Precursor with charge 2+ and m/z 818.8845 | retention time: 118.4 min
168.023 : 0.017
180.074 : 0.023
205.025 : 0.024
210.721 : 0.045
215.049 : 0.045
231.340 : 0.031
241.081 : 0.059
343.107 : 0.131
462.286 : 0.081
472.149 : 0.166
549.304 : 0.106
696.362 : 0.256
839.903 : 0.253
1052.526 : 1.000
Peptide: C(+39.99)AQEIENLFTSVSR
Confidence in the match: toss-up
Alternatives: n/a
Precursor neutral mass: 1635.754 Da
Peak annotations:
m/z 549.304: y5
m/z 696.362: y6
m/z 1052.526: y9
m/z 215.049: b2
m/z 343.107: b3
m/z 472.149: b4

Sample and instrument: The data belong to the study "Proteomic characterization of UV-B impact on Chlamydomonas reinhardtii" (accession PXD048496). The sample was obtained from Chlamydomonas reinhardtii. Proteolysis was carried out with trypsin. Spectra from Q Exactive HF.